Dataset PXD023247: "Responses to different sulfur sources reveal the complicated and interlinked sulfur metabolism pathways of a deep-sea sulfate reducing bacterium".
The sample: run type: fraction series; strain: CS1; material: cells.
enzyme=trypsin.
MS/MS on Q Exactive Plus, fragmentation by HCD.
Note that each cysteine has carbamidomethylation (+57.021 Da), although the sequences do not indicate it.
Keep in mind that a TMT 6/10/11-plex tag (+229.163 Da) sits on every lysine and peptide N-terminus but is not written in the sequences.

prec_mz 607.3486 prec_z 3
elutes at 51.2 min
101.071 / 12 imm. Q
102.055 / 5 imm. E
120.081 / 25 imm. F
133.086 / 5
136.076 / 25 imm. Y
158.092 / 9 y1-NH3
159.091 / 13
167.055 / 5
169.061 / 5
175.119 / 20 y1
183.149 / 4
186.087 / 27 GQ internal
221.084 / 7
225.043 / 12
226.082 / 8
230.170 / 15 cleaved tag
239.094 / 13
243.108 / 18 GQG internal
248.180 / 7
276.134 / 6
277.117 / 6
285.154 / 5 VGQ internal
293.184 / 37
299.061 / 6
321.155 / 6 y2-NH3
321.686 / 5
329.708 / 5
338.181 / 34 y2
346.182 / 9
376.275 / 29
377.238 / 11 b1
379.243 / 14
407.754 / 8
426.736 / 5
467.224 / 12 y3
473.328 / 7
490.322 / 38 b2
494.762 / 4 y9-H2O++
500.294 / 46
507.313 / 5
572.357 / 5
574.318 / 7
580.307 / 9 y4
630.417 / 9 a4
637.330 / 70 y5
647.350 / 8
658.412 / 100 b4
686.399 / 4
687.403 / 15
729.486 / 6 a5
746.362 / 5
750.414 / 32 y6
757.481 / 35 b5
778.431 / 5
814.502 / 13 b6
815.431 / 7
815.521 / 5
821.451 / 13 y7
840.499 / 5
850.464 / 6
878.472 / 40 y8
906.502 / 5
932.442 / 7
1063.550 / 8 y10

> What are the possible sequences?
#1 FLPAVGQGALGIEYR	99%

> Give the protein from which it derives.
Porphobilinogen deaminase (hemC, A0A6P1ZGP4), residues 190 to 204.